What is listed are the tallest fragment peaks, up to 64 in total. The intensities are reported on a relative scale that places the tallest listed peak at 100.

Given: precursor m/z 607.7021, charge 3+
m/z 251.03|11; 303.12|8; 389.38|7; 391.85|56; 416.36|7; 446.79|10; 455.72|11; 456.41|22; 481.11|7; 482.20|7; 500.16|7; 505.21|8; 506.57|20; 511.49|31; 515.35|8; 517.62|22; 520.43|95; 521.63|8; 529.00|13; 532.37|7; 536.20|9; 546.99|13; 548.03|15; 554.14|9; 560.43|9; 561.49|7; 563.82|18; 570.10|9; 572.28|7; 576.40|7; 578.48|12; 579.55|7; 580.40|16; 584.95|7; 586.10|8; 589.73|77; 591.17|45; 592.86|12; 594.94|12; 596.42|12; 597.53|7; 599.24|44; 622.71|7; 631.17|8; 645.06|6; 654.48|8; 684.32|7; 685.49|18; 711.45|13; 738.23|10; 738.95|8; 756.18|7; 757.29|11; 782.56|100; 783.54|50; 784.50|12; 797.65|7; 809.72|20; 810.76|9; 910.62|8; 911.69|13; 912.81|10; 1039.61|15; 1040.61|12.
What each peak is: 303.12 -> y3+ | 391.85 -> b8++ or y8++ | 416.36 -> y4+ | 511.49 -> b5+ or b10-H2O++ | 515.35 -> y5+ | 520.43 -> y10++ or b10++ | 546.99 -> y11-H2O++ | 570.10 -> y17+++ | 645.06 -> b13-H2O++ | 685.49 -> y7+ | 711.45 -> b7+ | 782.56 -> y8+ or b8+ | 809.72 -> b16++ | 910.62 -> y9+ | 911.69 -> b9+ | 1039.61 -> y10+ or b10+
Possible sequences:
- LLKGVAEAEQPGLVIVGK (confident, 99%)
Chemical formula: C83H145N21O24 | Theoretical neutral mass: 1820.0771 Da | Precursor mass error: +4.0 ppm | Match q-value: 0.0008 | Observed mass: 1820.084 Da

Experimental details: The proteins were cleaved with trypsin. The data come from LTQ Orbitrap Elite. Fragments were measured at unit resolution, so match them within 0.5 m/z.